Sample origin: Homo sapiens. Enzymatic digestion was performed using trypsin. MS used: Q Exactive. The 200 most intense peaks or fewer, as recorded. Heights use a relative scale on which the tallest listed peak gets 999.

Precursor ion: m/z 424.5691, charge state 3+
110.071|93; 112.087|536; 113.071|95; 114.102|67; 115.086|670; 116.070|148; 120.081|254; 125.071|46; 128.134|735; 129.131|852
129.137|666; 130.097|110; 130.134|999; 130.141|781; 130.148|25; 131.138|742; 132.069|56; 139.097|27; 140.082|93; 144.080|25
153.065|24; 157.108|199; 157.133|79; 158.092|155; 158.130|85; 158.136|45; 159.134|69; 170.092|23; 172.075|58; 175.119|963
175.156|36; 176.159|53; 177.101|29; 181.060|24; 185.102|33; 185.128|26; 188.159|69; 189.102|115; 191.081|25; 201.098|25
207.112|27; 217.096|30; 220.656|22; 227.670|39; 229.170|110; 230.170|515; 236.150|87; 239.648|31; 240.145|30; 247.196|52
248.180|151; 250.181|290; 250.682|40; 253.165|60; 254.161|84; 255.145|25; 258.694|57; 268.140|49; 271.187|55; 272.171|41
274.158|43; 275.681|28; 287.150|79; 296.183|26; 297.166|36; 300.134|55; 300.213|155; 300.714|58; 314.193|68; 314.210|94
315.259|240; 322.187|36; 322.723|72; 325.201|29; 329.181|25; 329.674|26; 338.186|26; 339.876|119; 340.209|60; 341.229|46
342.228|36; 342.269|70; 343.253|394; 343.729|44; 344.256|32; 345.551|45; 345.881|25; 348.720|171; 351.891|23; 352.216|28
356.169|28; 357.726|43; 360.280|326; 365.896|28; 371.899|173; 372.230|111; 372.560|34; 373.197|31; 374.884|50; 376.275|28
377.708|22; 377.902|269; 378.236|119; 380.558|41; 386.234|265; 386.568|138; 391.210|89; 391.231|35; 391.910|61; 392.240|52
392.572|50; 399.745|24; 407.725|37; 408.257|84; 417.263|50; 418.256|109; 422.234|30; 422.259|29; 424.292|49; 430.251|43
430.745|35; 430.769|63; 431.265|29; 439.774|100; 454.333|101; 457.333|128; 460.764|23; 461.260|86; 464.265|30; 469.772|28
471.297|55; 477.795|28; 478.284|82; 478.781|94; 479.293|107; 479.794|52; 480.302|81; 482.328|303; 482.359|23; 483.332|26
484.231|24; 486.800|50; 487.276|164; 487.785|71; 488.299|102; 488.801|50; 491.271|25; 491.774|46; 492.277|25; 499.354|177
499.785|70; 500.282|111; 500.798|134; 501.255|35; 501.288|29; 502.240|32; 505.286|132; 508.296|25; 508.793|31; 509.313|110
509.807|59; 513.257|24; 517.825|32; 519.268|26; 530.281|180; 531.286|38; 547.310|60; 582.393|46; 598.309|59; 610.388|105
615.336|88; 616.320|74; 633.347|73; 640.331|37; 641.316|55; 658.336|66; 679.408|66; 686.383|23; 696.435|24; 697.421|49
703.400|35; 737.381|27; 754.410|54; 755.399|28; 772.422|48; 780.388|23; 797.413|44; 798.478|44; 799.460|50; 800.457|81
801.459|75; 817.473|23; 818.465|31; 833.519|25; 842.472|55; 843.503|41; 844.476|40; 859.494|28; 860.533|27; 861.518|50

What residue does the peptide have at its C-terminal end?
Arginine [R].

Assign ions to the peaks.
175.119 y1, 478.284 y3, 239.648 y3²⁺, 343.253 b1, 499.354 b2, 250.181 b2²⁺, 314.210 b3²⁺, 157.108 y1-H2O, 158.092 y1-NH3, 314.193 y2-NH3, 461.260 y3-NH3, 547.310 y4-H3PO4, 274.158 y4-H3PO4²⁺, 338.186 y5-H3PO4²⁺, 482.328 b2-NH3, 610.388 b3-NH3, 696.435 b4-H3PO4, 348.720 b4-H3PO4²⁺, 843.503 b5-H3PO4, 422.259 b5-H3PO4²⁺, 315.259 a1, 391.910 prec-H3PO4³⁺, 112.087 Imm-R-NH3, 120.081 Imm-F, 230.170 cleaved tag, 128.134 reporter ion, 129.131 reporter ion, 129.137 reporter ion, 130.134 reporter ion, 130.141 reporter ion, 130.148 reporter ion, 131.138 reporter ion, 250.682 b2²⁺ iso1, 344.256 b1 iso1, 483.332 b2-NH3 iso1

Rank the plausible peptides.
[+229.1629]-LRQS[+79.9663]FRR
Est. probability: 99%
Alternatives: -

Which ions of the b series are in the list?
b1, b2 and b3.

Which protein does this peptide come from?
Protein numb homolog (NUMB, P49757), residues 4 to 10; it is shared, with other genes numbering 2.

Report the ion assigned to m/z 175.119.
The signal at m/z 175.119 is annotated y1: the last residue (R), charge 1+.